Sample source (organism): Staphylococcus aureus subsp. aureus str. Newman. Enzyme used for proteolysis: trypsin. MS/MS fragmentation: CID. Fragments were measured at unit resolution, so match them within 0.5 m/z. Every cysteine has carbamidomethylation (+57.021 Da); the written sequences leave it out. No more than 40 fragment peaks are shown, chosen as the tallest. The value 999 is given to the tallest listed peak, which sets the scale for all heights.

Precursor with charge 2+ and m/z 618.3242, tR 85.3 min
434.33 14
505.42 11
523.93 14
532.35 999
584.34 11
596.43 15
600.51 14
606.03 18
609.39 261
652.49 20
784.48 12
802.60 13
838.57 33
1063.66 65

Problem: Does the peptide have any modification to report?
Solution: No, there is none to report.

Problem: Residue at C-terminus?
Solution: That is lysine (K).

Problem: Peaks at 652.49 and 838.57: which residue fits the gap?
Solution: The two peaks differ by 186.08; this matches tryptophan (W), residue mass 186.08.

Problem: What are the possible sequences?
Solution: ATPQWFASISK
Confidence: confident

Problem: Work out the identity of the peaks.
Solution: 434.33 = y4+, 532.35 = y9++, 584.34 = b5+, 609.39 = precursor-H2O++, 652.49 = y6+, 784.48 = b7-H2O+, 838.57 = y7+, 1063.66 = y9+

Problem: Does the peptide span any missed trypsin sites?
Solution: It has none.

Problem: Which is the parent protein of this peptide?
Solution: Isoleucine--tRNA ligase (ileS, A6QG93), residues 408 to 418.